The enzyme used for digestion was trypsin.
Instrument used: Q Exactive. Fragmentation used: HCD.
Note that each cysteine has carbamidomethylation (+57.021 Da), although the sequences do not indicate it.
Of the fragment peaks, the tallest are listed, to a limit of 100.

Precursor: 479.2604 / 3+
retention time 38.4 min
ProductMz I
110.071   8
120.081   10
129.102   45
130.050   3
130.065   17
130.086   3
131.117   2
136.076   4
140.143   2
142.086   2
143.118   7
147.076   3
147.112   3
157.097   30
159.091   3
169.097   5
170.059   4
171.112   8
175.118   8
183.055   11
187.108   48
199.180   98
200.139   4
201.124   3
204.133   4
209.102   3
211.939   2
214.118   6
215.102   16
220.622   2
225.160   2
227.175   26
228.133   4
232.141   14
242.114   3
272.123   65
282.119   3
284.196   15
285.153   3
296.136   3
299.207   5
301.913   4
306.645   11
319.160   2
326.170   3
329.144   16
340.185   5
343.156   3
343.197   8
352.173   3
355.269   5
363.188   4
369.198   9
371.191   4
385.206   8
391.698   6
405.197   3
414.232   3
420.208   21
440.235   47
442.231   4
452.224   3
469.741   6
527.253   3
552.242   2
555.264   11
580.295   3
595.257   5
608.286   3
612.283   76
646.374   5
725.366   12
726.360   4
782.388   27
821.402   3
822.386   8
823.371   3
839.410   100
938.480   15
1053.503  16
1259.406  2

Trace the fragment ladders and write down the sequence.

Converting the precursor at m/z 479.2604 (3+) to neutral mass gives 1434.759 Da.

In the y series, reading runs from the C-terminus and begins at water plus a proton (19.018):
y1 175.118: +156.100 = R
y2 232.141: +57.023 = G
y3 369.198: +137.057 = H
y4 440.235: +71.037 = A
y5 555.264: +115.029 = D
y6 612.283: +57.019 = G
y7 725.366: +113.083 = L/I
y8 782.388: +57.022 = G
y9 839.410: +57.022 = G
y10 938.480: +99.070 = V
y11 1053.503: +115.023 = D
The whole peptide (MH+) lies 382.26 above the last y ion, matching a gap that this step does not resolve

b-ion ladder, read starting at the N-terminus, from a single proton (1.007):
b2 227.175: +226.168 = tentatively L/I + L/I
b3 284.196: +57.021 = G

Across the two ladders, b 284.196 to the complement of y 1053.503: 99.07 = V

What the steps support is [226.168]GVDVGGLGDAHGR; they leave the rest open. Each L may be isoleucine.

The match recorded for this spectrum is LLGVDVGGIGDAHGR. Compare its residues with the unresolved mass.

226.168 = LL (calculated 226.168)
Calculated mass 1434.758 Da; observed 1434.759 Da.

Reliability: 99%
Assigned peaks:
175.118: y1
232.141: y2
369.198: y3
440.235: y4
220.622: y4++
555.264: y5
612.283: y6
306.645: y6++
725.366: y7
363.188: y7++
782.388: y8
391.698: y8++
839.410: y9
420.208: y9++
938.480: y10
469.741: y10++
1053.503: y11
527.253: y11++
227.175: b2
284.196: b3
352.173: y3-NH3
595.257: y6-NH3
821.402: y9-H2O
822.386: y9-NH3
199.180: a2
129.102: int(GV-CO)
143.118: int(LG-CO)
157.097: int(GV)
171.112: int(LG)
187.108: int(VD-CO)
209.102: int(AH)
214.118: int(VGG)
215.102: int(VD)
228.133: int(GGI)
272.123: int(GVD)
285.153: int(GGIG)
329.144: int(DVGG)
371.191: int(GVDV)
385.206: int(LGVD)
110.071: H immonium